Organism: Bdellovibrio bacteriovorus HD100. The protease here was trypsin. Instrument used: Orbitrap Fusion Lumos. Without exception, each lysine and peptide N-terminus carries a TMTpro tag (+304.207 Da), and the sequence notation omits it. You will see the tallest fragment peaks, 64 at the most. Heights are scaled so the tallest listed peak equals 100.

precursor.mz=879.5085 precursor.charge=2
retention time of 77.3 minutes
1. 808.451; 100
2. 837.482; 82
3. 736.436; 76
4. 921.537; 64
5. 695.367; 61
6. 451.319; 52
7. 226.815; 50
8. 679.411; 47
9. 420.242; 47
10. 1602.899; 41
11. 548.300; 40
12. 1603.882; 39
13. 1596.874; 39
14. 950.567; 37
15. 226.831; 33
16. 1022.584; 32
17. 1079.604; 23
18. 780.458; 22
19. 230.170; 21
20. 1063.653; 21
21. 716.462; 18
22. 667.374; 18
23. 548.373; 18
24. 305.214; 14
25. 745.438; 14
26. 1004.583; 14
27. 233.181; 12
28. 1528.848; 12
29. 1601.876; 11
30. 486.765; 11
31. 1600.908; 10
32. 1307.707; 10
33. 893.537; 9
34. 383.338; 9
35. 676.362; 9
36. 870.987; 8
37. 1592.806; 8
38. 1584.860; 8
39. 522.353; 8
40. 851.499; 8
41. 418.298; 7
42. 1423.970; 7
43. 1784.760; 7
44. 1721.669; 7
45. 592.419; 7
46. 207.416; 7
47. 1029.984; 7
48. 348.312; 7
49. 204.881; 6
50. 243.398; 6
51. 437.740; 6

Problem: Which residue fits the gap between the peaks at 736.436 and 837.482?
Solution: The distance between the peaks is 101.046, which fits the residue mass of threonine (T), 101.048.

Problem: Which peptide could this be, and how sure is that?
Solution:
1. DQFLITGPMK [99%]

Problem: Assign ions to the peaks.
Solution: 808.451: b4, 837.482: y5, 736.436: y4, 921.537: b5, 695.367: b3, 451.319: y1, 679.411: y3, 420.242: b1, 548.300: b2, 950.567: y6, 1022.584: b6, 1079.604: b7, 780.458: a4, 1063.653: y7, 667.374: a3, 305.214: cleaved tag, 1004.583: b6-H2O, 1307.707: b9, 893.537: a5

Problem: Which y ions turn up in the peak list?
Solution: y1, y3, y4, y5, y6 and y7.